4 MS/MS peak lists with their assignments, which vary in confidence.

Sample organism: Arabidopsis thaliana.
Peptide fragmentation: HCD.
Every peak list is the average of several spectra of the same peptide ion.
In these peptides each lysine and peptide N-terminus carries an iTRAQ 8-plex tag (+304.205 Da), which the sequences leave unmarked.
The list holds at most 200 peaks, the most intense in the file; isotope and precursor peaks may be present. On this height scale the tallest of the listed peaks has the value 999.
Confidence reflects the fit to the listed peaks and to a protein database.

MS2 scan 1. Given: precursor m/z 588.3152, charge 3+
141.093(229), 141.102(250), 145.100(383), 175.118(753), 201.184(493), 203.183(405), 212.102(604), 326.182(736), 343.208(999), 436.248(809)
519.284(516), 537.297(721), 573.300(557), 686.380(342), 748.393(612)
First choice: MTPNITDITEPAR
ID confidence: firm, 99%
Monoisotopic mass: 1761.9238 Da | Explained intensity: 79% | Protein match: Dihydropyrimidine dehydrogenase (NADP(+)), chloroplastic (PYD1, Q9LVI9) | Protein positions: 230-242 | Protein's organism: Arabidopsis thaliana
Annotation: 175.118 y1, 212.102 int(PN), 326.182 y3-17, 343.208 y3, 436.248 b1, 519.284 b2-18, 537.297 b2, 573.300 y5, 686.380 y6, 748.393 b4

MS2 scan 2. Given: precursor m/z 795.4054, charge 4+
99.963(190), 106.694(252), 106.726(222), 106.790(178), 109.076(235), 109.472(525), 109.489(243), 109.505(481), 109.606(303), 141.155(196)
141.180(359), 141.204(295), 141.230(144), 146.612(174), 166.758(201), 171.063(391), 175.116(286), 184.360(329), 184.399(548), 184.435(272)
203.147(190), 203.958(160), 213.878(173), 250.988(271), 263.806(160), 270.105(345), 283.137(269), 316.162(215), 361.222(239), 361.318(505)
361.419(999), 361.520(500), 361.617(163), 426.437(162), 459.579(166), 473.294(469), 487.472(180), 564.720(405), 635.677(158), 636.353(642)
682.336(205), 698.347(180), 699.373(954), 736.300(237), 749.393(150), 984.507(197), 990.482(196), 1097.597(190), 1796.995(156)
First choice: PAYLDGSAPGDFGFDPLGLGEVPANLER
ID confidence: tentative, 60%
Annotation: 175.116 y1, 270.105 int(PGD), 283.137 int(PAN), 473.294 b2, 636.353 b3, 682.336 y6-17, 699.373 y6, 984.507 y9, 990.482 b7-18, 1097.597 y10

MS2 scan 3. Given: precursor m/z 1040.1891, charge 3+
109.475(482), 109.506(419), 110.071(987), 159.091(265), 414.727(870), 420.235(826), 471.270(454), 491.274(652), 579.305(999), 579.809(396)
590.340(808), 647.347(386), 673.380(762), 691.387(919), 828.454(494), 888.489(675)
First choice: DAVTHLTDAQEWAGGGSMVGALVGSTQR
ID confidence: good, 90%
Monoisotopic mass: 3117.5456 Da | Explained intensity: 91%
Annotation: 110.071 Imm-H, 159.091 Imm-W, 414.727 b5^2, 420.235 b1, 471.270 b6^2, 491.274 b2, 579.305 b8^2, 579.809 b8^2 iso1, 590.340 b3, 647.347 y6, 673.380 b4-18, 691.387 b4, 828.454 b5, 888.489 y9

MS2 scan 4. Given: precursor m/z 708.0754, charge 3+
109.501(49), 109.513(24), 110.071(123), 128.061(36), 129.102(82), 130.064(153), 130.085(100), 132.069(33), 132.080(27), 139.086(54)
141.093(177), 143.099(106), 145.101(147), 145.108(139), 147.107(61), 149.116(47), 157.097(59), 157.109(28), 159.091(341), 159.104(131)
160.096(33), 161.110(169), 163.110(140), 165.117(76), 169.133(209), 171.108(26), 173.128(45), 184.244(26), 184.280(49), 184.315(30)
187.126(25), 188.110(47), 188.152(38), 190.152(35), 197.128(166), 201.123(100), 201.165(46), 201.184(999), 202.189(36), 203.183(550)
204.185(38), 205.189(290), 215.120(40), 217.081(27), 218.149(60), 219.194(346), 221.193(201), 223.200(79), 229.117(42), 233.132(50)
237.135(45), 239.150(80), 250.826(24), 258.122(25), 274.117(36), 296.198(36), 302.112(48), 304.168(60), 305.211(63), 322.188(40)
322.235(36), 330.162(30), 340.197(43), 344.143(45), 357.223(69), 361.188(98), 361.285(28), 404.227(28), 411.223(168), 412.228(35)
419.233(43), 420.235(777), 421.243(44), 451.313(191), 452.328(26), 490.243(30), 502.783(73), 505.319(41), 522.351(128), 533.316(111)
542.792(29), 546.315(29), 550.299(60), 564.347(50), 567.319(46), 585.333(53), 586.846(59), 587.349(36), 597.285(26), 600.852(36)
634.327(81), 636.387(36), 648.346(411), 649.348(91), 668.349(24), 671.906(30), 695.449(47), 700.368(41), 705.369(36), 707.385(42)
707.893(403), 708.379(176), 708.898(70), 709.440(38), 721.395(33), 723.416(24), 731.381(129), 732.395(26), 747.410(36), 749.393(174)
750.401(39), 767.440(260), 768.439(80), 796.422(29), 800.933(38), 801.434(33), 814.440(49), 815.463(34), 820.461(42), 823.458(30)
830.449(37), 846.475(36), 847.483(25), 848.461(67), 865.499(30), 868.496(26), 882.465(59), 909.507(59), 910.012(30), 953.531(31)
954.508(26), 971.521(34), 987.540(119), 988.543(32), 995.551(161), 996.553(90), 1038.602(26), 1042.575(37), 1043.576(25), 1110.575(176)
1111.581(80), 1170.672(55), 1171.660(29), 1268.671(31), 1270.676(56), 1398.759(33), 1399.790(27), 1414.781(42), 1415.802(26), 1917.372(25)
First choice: DLDTVRPVVDWAK
ID confidence: firm, 99%
Monoisotopic mass: 2121.2044 Da | Explained intensity: 28% | Protein match: Chloroplast stem-loop binding protein of 41 kDa a, chloroplastic (CSP41A, Q9LYA9) | Protein positions: 168-180 | Protein's organism: Arabidopsis thaliana
Annotation: 159.091 Imm-W, 160.096 Imm-W iso1, 296.198 int(PVV), 305.211 tag ion, 330.162 int(LDT), 357.223 int(TVR), 411.223 int(PVVD), 412.228 int(PVVD) iso1, 420.235 b1, 421.243 b1 iso1, 451.313 y1, 502.783 b6^2, 505.319 a2, 522.351 y2, 533.316 b2, 542.792 b7-17^2, 600.852 b8^2, 648.346 b3, 649.348 b3 iso1, 721.395 a4, 731.381 b4-18, 732.395 b4-18 iso1, 749.393 b4, 750.401 b4 iso1, 800.933 b11^2, 801.434 b11^2 iso1, 820.461 a5, 823.458 y4, 830.449 b5-18, 848.461 b5, 987.540 b6-17, 988.543 b6-17 iso1, 1414.781 b10, 1415.802 b10 iso1